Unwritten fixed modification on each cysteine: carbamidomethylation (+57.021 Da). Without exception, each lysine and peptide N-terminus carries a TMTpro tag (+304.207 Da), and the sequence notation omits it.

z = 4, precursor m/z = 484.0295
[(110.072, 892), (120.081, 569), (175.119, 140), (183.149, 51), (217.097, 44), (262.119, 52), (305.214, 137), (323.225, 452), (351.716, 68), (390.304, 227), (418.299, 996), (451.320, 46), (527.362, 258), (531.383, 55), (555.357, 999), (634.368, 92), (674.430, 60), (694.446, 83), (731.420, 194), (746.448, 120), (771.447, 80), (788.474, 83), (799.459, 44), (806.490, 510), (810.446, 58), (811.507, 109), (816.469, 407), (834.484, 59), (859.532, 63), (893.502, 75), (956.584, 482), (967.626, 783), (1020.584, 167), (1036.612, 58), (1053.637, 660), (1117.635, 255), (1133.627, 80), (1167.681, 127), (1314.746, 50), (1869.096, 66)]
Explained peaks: -
Shortlist: unidentified

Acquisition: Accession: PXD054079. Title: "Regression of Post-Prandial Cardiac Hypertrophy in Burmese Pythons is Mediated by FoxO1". Sample: Python bivittatus. Experimental condition: material: heart ventricle tissue; mixed: pooled feeding timepoints (TMT multiplex). The digesting enzyme was trypsin. Instrument: Q Exactive HF-X. The software merged each recognised isotope cluster into one peak at charge 1.